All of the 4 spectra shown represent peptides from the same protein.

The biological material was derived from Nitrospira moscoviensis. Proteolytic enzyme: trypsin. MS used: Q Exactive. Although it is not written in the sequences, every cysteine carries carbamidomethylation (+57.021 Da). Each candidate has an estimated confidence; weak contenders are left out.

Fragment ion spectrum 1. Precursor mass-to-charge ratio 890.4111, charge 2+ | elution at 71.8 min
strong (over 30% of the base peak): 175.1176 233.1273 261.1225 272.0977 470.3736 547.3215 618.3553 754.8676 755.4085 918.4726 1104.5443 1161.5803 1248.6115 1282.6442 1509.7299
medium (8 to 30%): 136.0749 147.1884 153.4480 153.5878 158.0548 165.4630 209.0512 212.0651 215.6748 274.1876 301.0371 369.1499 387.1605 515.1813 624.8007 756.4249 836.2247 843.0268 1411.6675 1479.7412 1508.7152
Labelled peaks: 1248.6115 -> y11, 272.0977 -> b2, 918.4726 -> y8, 755.4085 -> y7, 618.3553 -> y6, 233.1273 -> internal PY-CO, 754.8676 -> y13(2+), 1161.5803 -> y10, 175.1176 -> y1, 1509.7299 -> y13+i, 547.3215 -> y5, 261.1225 -> internal PY, 1104.5443 -> y9, 158.0548 -> b1, 369.1499 -> b3, 1508.7152 -> y13, 136.0749 -> imm Y, 624.8007 -> y11(2+), 1411.6675 -> y12, 515.1813 -> b4-NH3, 274.1876 -> y2
Candidates, best first:
- [Carbamyl]-NNPYSGWYHAATTVR (90%)

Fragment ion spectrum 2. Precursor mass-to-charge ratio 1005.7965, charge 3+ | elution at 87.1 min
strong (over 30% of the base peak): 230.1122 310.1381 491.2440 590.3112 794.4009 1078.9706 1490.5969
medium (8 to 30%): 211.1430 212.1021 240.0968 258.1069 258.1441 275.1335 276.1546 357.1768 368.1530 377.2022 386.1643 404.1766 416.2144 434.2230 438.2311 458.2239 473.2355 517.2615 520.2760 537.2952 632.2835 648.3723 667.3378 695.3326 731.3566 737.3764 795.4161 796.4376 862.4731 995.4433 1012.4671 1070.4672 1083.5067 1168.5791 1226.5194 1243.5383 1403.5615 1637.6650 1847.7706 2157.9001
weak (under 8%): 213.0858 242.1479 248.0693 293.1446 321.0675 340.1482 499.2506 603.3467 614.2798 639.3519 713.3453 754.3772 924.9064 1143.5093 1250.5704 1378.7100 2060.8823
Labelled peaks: 491.2440 -> y5, 310.1381 -> internal PPD, 230.1122 -> internal TQ, 590.3112 -> y6, 1078.9706 -> y19(2+), 1490.5969 -> y13, 794.4009 -> y8, 1012.4671 -> y9, 1243.5383 -> y11, 212.1021 -> internal TQ-H2O, 1083.5067 -> y10, 434.2230 -> y4, 258.1069 -> b3-H2O, 520.2760 -> internal PPDPL, 386.1643 -> b4-H2O, 438.2311 -> internal KPPD, 1403.5615 -> y12, 1637.6650 -> y14, 667.3378 -> internal PPDPLF, 357.1768 -> internal QLD, 404.1766 -> b4, 632.2835 -> b6, 737.3764 -> y7, 211.1430 -> internal PL, 258.1441 -> y2-H2O, 1168.5791 -> b11, 731.3566 -> b7, 276.1546 -> y2, 517.2615 -> b5, 995.4433 -> y9-NH3, 458.2239 -> internal TQLD, 473.2355 -> y5-H2O, 377.2022 -> y3, 1226.5194 -> y11-NH3, 1070.4672 -> y19-NH3(2+), 416.2144 -> y4-H2O, 213.0858 -> internal PD, 713.3453 -> b7-H2O, 499.2506 -> b5-H2O, 248.0693 -> internal SC, 614.2798 -> b6-H2O, 321.0675 -> internal CC, 1378.7100 -> b13, 242.1479 -> internal QL
Candidates, best first:
- SSTQLDVKPPDPLFSCCAW[Dioxidation]GFVGGTEK (90%)

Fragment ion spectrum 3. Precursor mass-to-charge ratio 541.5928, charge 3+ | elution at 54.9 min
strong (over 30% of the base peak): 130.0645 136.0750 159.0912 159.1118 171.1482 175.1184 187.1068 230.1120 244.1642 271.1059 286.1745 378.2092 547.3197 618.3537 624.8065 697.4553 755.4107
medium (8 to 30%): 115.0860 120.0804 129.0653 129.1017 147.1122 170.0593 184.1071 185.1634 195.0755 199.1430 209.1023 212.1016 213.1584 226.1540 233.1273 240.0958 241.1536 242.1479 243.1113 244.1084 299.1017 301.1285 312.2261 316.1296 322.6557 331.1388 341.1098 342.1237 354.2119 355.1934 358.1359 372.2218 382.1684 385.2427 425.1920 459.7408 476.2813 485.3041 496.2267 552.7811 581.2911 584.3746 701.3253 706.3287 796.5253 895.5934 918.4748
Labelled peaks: 618.3537 -> y6, 136.0750 -> imm Y, 378.2092 -> y7(2+), 755.4107 -> y7, 547.3197 -> y5, 159.0912 -> imm W, 624.8065 -> y11(2+), 175.1184 -> y1, 918.4748 -> y8, 476.2813 -> y4, 459.7408 -> y8(2+), 331.1388 -> internal SGW, 195.0755 -> b2-NH3, 358.1359 -> b3-NH3, 581.2911 -> y10(2+), 184.1071 -> a2, 212.1016 -> b2, 552.7811 -> y9(2+)
Candidates, best first:
- NPYSGWYHAATTVR (99%)

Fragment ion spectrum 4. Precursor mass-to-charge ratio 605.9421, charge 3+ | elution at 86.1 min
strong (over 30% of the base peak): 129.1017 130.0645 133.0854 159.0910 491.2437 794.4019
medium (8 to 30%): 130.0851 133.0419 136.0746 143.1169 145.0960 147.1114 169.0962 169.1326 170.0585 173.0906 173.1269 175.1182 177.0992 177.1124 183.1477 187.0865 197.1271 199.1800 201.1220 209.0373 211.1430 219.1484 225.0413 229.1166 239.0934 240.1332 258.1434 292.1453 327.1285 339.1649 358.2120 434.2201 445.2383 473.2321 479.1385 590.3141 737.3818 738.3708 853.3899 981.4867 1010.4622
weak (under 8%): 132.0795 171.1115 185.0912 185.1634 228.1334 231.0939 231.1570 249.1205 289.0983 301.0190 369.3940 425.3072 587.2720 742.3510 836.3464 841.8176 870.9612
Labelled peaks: 159.0910 -> imm W, 129.1017 -> y1-H2O, 491.2437 -> y5, 794.4019 -> y8, 590.3141 -> y6, 211.1430 -> b2, 183.1477 -> a2, 130.0851 -> y1-NH3, 147.1114 -> y1, 358.2120 -> b3, 133.0419 -> imm C(cam), 473.2321 -> y5-H2O, 737.3818 -> y7, 258.1434 -> y2-H2O, 445.2383 -> b4, 434.2201 -> y4, 479.1385 -> internal SCCA, 836.3464 -> b7, 587.2720 -> b5-H2O
Candidates, best first:
- PLFSCCAWGFVGGTEK (99%)

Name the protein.
Uncharacterized protein (NITMOv2_4476, A0A0K2GIT2).

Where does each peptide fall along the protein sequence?
SSTQLDVKPPDPLFSCCAWGFVGGTEK (90-116), PLFSCCAWGFVGGTEK (101-116), NNPYSGWYHAATTVR (117-131), NPYSGWYHAATTVR (118-131).

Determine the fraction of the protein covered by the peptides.
25% of the protein: 42 of 169 residues.